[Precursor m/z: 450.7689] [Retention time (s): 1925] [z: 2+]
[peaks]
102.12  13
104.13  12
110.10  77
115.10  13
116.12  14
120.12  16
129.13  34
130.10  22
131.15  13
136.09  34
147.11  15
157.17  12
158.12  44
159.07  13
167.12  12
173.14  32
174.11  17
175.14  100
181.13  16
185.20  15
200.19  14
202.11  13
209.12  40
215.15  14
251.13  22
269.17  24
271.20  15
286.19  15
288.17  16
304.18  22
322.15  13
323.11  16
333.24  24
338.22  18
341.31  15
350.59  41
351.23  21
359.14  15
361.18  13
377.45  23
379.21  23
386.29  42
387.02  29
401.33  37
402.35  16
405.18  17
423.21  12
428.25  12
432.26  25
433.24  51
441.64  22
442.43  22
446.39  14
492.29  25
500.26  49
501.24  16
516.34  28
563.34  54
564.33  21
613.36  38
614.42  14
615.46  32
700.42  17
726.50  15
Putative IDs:
  ERVDLLR: 99%
Chemical formula: C38H69N13O12
Precursor mass error: +4.9 ppm
Taxon: Trypanosoma brucei
Precursor neutral mass: 899.523 Da
Order not fixed by the main ion series: none
Peak labels: [(102.12, "a1"), (157.17, "y1-H2O"), (175.14, "y1"), (269.17, "b2-NH3"), (271.20, "y2-NH3"), (286.19, "b2"), (288.17, "y2"), (386.29, "y6^2"), (401.33, "y3"), (500.26, "b4"), (501.24, "b4 M+1"), (516.34, "y4"), (613.36, "b5"), (614.42, "b5 M+1"), (615.46, "y5"), (726.50, "b6")]

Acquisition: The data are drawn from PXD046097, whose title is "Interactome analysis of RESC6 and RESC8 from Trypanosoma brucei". Sample source (organism): Trypanosoma brucei. Biotin labelling (100 µM, 20 min), mitochondrial isolation, streptavidin bead pulldown, SDS-aided on-bead precipitation and trypsin digestion; nano-LC on a 65 cm CSH C18 column, Orbitrap Fusion Lumos, DDA with HCD and ion trap MS2. Conditions of this sample: strain: procyclic form 29-13; material: mitochondrial extract; extract: streptavidin pulldown of biotinylated proteins; genotype: RESC6-TurboID, RESC14 RNAi. The protease used was trypsin. Which instrument and fragmentation? Orbitrap Fusion Lumos and HCD. Fragment m/z values are accurate only to about 0.5.